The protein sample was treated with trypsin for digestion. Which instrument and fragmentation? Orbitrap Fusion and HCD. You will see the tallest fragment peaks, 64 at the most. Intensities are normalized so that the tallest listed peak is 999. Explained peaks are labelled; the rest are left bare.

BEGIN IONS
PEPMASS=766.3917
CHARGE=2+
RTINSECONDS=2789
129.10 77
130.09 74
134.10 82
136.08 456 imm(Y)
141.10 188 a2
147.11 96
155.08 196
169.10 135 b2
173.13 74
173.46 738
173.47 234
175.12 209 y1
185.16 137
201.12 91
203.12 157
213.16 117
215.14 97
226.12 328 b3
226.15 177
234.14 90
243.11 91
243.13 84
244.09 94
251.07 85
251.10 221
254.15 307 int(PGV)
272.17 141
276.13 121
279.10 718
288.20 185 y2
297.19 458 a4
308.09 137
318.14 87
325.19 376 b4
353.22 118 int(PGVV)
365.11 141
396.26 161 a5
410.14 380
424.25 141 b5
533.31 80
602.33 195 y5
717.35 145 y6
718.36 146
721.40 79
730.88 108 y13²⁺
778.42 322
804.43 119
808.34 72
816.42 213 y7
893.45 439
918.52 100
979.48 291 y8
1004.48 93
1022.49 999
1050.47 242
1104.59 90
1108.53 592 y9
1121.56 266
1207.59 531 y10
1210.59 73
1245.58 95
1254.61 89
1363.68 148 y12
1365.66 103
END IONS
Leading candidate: APGVVEYVDANEIR
Assignment confidence: very strong, 99%
Modified residues: none; Elemental formula: C67H106N18O23; Precursor error: +0.7 ppm; Cleavages seen: 11 of 13; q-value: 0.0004